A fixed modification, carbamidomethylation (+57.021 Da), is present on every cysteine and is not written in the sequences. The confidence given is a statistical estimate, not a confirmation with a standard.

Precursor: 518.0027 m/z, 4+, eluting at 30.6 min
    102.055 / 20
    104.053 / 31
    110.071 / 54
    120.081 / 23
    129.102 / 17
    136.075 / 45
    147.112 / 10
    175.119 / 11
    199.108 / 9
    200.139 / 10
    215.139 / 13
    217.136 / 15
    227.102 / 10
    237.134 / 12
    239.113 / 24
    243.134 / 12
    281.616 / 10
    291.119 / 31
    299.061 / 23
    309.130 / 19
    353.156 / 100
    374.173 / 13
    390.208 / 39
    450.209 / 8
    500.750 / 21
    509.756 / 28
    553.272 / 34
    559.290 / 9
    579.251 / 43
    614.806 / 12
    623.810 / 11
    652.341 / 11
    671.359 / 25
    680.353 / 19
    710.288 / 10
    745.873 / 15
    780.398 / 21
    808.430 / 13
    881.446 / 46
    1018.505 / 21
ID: HTNPEMLEVHTQVYGTGR
Estimated probability: 0.99
Calculated monoisotopic mass: 2067.9796 Da
Error: +1.0 ppm
Backbone bonds with an ion: 14 of 17
Explained peaks: 102.055 [imm E], 104.053 [imm M], 110.071 [imm H], 136.075 [imm Y], 175.119 [y1], 199.108 [internal PE-CO], 215.139 [internal LE-CO], 227.102 [internal PE], 237.134 [internal VH], 239.113 [b2], 243.134 [internal LE], 281.616 [b5-NH3²⁺], 353.156 [b3], 374.173 [internal EML], 390.208 [y4], 450.209 [b4], 500.750 [y9-H2O²⁺], 509.756 [y9²⁺], 553.272 [y5], 559.290 [y10²⁺], 579.251 [b5], 614.806 [y11-H2O²⁺], 623.810 [y11²⁺], 652.341 [y6], 680.353 [y12²⁺], 710.288 [b6], 745.873 [y13²⁺], 780.398 [y7], 881.446 [y8], 1018.505 [y9]

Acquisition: Species of origin: Actinia fragacea. Proteins were proteolysed with trypsin. Instrument for these spectra: Q Exactive HF.